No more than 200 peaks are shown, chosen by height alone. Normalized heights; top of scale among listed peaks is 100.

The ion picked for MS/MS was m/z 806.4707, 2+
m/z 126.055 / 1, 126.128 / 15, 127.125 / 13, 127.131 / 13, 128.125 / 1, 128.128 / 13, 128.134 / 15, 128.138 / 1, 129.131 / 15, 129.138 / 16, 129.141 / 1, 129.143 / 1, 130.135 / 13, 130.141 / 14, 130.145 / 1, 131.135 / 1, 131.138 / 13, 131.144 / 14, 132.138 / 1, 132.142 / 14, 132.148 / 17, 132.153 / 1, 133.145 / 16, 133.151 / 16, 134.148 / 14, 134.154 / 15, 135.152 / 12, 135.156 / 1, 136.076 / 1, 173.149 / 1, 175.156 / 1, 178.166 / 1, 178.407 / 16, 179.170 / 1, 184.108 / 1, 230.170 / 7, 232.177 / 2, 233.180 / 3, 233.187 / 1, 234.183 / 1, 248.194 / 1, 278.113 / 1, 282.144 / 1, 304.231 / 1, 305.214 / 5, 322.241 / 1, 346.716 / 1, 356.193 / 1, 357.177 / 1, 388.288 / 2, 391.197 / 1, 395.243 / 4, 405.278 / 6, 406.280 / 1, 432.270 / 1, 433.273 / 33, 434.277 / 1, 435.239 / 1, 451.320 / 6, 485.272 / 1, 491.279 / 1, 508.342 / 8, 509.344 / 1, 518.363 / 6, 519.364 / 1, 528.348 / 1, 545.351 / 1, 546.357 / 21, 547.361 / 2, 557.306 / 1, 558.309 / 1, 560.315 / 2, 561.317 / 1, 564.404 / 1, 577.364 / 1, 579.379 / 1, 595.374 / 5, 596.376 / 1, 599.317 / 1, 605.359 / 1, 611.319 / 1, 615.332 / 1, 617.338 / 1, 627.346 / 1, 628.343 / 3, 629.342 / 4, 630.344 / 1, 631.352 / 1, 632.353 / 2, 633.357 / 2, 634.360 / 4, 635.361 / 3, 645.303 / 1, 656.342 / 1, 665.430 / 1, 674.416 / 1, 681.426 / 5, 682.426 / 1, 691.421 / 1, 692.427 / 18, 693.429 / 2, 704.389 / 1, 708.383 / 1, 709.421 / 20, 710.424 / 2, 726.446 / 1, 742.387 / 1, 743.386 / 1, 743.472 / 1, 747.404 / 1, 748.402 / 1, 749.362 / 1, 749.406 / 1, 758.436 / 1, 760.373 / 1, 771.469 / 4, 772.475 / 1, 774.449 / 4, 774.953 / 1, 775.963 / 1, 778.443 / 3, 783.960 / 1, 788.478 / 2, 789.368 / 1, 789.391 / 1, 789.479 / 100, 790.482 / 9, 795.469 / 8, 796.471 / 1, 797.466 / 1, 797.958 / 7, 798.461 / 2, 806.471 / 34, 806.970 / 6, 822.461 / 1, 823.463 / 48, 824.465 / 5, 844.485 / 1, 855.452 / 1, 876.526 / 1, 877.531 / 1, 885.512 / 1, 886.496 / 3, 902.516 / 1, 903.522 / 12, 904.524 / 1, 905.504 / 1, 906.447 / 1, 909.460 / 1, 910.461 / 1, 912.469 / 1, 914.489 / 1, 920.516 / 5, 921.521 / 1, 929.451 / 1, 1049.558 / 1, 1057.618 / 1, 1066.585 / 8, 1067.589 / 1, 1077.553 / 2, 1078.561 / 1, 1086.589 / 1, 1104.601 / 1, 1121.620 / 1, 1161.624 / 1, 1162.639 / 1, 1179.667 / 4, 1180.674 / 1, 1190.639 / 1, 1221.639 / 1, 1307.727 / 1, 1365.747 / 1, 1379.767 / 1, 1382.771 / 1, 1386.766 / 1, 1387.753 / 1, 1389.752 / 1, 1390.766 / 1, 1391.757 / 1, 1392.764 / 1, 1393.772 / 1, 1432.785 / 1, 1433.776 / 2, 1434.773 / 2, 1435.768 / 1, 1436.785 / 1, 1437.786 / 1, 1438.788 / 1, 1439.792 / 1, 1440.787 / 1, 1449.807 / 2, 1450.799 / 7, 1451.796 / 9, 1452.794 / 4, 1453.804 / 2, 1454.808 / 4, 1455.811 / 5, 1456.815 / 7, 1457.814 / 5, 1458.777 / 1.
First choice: [+304.2071]-QIYNPPSGK[+304.2071]
Est. probability: 0.99
PTMs: a TMTpro tag on the N-terminus and a TMTpro tag on K9; Molecular formula: C61[13C]14H120N14[15N]4O20; Calculated mass: 1610.9277 Da; Intensity explained: 81%; Species: Homo sapiens
Assigned peaks:
m/z 126.128: reporter
m/z 127.125: reporter
m/z 127.131: reporter
m/z 128.125: reporter
m/z 128.128: reporter
m/z 128.134: reporter
m/z 128.138: reporter
m/z 129.131: reporter
m/z 129.138: reporter
m/z 129.141: reporter
m/z 129.143: reporter
m/z 130.135: reporter
m/z 130.141: reporter
m/z 130.145: reporter
m/z 131.135: reporter
m/z 131.138: reporter
m/z 131.144: reporter
m/z 132.138: reporter
m/z 132.142: reporter
m/z 132.148: reporter
m/z 132.153: reporter
m/z 133.145: reporter
m/z 133.151: reporter
m/z 134.148: reporter
m/z 134.154: reporter
m/z 135.152: reporter
m/z 135.156: reporter
m/z 136.076: immonium Y
m/z 278.113: YN internal
m/z 282.144: PPS internal
m/z 305.214: cleaved tag
m/z 346.716: y4(2+)
m/z 391.197: IYN internal
m/z 395.243: y5(2+)
m/z 405.278: a1
m/z 406.280: a1+i
m/z 433.273: b1
m/z 434.277: b1+i
m/z 451.320: y1
m/z 508.342: y2
m/z 509.344: y2+i
m/z 518.363: a2
m/z 519.364: a2+i
m/z 528.348: b2-H2O
m/z 546.357: b2
m/z 547.361: b2+i
m/z 577.364: y3-H2O
m/z 595.374: y3
m/z 596.376: y3+i
m/z 674.416: y4-H2O
m/z 681.426: a3
m/z 682.426: a3+i
m/z 692.427: y4
m/z 693.429: y4+i
m/z 709.421: b3
m/z 710.424: b3+i
m/z 771.469: y5-H2O
m/z 772.475: y5-H2O+i
m/z 789.479: y5
m/z 790.482: y5+i
m/z 795.469: a4
m/z 796.471: a4+i
m/z 797.958: precursor-NH3(2+)
m/z 798.461: precursor-NH3(2+)+i
m/z 806.471: precursor(2+)
m/z 806.970: precursor(2+)+i
m/z 823.463: b4
m/z 824.465: b4+i
m/z 885.512: y6-H2O
m/z 886.496: y6-NH3
m/z 903.522: y6
m/z 904.524: y6+i
m/z 920.516: b5
m/z 921.521: b5+i
m/z 1049.558: y7-NH3
m/z 1066.585: y7
m/z 1067.589: y7+i
m/z 1086.589: b7-H2O
m/z 1104.601: b7
m/z 1161.624: b8
m/z 1162.639: y8-NH3
m/z 1179.667: y8
m/z 1180.674: y8+i

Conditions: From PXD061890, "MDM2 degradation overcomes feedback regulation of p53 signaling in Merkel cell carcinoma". Sampled organism(s): Homo sapiens. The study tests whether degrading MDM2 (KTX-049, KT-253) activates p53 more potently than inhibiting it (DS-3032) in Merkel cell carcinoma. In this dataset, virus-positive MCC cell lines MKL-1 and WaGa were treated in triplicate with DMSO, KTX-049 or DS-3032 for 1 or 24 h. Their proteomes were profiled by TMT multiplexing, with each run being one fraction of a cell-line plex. Protease: trypsin. The spectra come from Orbitrap Fusion Lumos, and fragmentation was by HCD.